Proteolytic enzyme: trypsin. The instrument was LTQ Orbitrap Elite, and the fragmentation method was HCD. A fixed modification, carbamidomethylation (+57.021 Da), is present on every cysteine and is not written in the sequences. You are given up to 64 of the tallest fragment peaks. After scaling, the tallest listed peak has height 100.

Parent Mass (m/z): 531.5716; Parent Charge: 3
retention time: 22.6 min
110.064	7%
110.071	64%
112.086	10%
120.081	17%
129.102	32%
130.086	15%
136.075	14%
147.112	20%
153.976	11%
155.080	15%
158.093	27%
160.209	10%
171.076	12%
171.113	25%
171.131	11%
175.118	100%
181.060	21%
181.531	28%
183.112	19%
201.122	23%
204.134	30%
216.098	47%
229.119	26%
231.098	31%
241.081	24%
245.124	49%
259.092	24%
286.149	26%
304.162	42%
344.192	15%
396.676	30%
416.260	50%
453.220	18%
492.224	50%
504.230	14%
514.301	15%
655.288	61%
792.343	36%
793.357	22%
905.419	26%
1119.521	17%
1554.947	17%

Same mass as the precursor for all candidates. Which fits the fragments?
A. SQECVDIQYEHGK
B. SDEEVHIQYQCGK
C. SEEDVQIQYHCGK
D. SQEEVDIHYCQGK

Best fit: D

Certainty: 99%
Peak identities:
* 147.11 = y1 +K
* 204.13 = y2 +G
* 492.22 = y4 +CQ
* 655.29 = y5 +Y
* 792.34 = y6 +H
* 396.68 = y6^2
* 905.42 = y7 +I
* 453.22 = y7^2
* 1119.52 = y9 +VD
* 216.10 = b2 +SQ
* 129.10 = y1-18
* 130.09 = y1-17
* 110.07 = immonium H
* 136.08 = immonium Y